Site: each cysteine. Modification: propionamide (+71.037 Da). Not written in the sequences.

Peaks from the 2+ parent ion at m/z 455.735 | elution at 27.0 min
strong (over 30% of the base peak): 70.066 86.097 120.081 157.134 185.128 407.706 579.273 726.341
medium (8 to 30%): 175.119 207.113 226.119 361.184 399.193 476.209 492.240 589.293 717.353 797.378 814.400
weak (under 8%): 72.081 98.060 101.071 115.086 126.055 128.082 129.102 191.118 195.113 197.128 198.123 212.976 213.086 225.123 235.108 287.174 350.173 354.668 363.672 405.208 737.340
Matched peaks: 86.097 (immonium L/I), 157.134 (a2+), 120.081 (immonium F), 726.341 (y6+), 185.128 (b2+), 579.273 (y5+), 175.119 (y1+), 492.240 (y4+), 589.293 (b6-H2O+), 797.378 (y7+), 399.193 (y7++), 207.113 (internal FS-CO), 235.108 (internal FS), 405.208 (y3+), 354.668 (y6-H2O++), 363.672 (y6++)
Potential peptides:
1. LAFSSTER - 99%
Formula: C39H63N11O14
Explained intensity: 65%
Bonds covered: 6 of 7
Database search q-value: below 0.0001
From protein: Mitochondrial-processing peptidase subunit alpha (PMPCA, Q0P5M8)
Protein positions: 115-122
Taxon: Bos taurus

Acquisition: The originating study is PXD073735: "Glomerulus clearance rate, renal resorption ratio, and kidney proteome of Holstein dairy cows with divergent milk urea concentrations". organism=Bos taurus. The digestion used trypsin. The spectra were recorded on Q Exactive HF.